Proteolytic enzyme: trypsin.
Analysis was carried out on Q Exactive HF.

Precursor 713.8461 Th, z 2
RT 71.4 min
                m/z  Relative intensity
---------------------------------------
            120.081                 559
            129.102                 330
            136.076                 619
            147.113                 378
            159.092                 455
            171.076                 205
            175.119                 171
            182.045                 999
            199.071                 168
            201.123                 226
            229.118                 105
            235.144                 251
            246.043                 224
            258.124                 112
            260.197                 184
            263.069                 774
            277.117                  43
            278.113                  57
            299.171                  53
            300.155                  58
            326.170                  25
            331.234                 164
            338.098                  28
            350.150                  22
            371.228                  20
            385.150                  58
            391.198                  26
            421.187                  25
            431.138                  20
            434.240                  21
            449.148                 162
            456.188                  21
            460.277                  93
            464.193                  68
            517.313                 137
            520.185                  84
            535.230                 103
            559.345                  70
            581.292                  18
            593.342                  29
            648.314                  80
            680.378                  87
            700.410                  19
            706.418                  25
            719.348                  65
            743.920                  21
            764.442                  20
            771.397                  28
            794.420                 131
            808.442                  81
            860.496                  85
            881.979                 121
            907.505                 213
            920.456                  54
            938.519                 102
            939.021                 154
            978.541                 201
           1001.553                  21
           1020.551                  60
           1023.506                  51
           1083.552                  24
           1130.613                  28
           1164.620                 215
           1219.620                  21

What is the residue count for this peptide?
Peptide length = 11 residues.

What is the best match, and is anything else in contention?
DM(+15.99)WAINYWAIK, confident, 99%

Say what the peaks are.
147.113 = y1+; 260.197 = y2+; 331.234 = y3+; 517.313 = y4+; 680.378 = y5+; 794.420 = y6+; 907.505 = y7+; 978.541 = y8+; 1164.620 = y9+; 263.069 = b2+; 449.148 = b3+; 520.185 = b4+; 129.102 = y1-H2O+; 199.071 = b2-CH4SO+; 385.150 = b3-CH4SO+; 431.138 = b3-H2O+; 456.188 = b4-CH4SO+; 258.124 = internal WA; 278.113 = internal NY; 299.171 = internal AIN; 350.150 = internal YW; 391.198 = internal INY; 421.187 = internal YWA; 464.193 = internal NYW; 535.230 = internal NYWA; 136.076 = imm Y; 159.092 = imm W

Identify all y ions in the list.
y1, y2, y3, y4, y5, y6, y7, y8 and y9.

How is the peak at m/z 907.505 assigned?
m/z 907.505 = y7+; the last 7 residues (INYWAIK), charge 1+.

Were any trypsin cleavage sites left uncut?
None present.